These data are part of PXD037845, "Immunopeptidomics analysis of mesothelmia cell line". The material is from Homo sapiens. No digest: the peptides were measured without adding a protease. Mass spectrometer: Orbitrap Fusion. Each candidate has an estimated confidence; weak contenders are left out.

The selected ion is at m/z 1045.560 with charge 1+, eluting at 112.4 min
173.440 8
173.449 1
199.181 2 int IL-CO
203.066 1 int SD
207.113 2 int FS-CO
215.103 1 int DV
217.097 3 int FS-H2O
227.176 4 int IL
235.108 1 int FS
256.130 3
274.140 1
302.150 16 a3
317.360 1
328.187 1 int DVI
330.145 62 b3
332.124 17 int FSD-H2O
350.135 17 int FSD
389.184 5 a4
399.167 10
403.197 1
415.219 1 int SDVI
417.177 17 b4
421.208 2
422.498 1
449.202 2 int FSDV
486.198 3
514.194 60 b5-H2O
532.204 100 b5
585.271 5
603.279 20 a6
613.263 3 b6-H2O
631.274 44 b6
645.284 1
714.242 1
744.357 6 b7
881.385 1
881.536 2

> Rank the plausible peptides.
[-17.0265]-QAFSDVILAV, high

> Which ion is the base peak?
The identity of the m/z 532.204 peak is b5: the first 5 residues (QAFSD), charge 1+.

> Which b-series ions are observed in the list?
b3, b4, b5, b6 and b7.

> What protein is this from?
G2/mitotic-specific cyclin-B1 (CCNB1, P14635), residues 144 to 153.